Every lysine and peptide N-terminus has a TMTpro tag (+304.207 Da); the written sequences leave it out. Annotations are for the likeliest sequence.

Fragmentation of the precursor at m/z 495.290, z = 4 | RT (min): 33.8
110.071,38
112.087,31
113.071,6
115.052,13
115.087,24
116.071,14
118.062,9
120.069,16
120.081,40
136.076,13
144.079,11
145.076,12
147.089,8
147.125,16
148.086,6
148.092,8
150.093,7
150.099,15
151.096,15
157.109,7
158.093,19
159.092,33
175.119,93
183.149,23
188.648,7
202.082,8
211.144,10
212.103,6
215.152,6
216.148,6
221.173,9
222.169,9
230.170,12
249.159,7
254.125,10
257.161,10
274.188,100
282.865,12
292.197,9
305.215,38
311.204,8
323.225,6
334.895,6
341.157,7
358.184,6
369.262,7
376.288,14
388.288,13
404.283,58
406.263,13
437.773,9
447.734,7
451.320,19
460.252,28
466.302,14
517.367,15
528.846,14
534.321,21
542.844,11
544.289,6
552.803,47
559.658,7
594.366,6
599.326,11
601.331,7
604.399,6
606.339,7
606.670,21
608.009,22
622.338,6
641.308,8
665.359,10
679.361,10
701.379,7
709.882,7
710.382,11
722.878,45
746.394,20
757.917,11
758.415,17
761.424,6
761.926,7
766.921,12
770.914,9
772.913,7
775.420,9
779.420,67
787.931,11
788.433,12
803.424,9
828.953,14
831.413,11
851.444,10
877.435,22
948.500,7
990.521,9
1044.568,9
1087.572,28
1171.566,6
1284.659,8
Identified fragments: imm R-NH3 (112.087), imm F (120.081), y1-H2O (157.109), y1-NH3 (158.093), y1 (175.119), internal PI-CO (183.149), internal SN (202.082), internal PI (211.144), y2-NH3 (257.161), y2 (274.188), cleaved tag (305.215), internal SNR (358.184), a1 (376.288), b1 (404.283), b5(2+) (437.773), y7(2+) (447.734), y4 (460.252), b2 (517.367), b7(2+) (542.844), y9-NH3(2+) (544.289), y9(2+) (552.803), y5-NH3 (599.326), b3 (604.399), y10-NH3(2+) (622.338), y11-NH3(2+) (679.361), y12-NH3(2+) (722.878), y6-NH3 (746.394), y13-NH3(2+) (779.420), y13(2+) (787.931), y13(2+)+i (788.433), y7-NH3 (877.435), y8-NH3 (990.521), y9-NH3 (1087.572)
Candidate sequences:
1. VLSNRPIMFRGEVR [0.99]
Modified residues: only the fixed ones; Theoretical neutral mass: 1977.1267 Da; Cleavages seen: 8 of 13; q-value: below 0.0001; Protein match: Ras GTPase-activating protein-binding protein 1 (G3BP1, Q13283); Neutral mass: 1977.131 Da; Order not shown by the fragments: N4-R5, P6-I7, M8-R10, G11-E12

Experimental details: Organism: Homo sapiens. The sample: strain: LNCaP; material: nuclear lysate. The proteins were cleaved with trypsin. Setup: Orbitrap Exploris 480, HCD.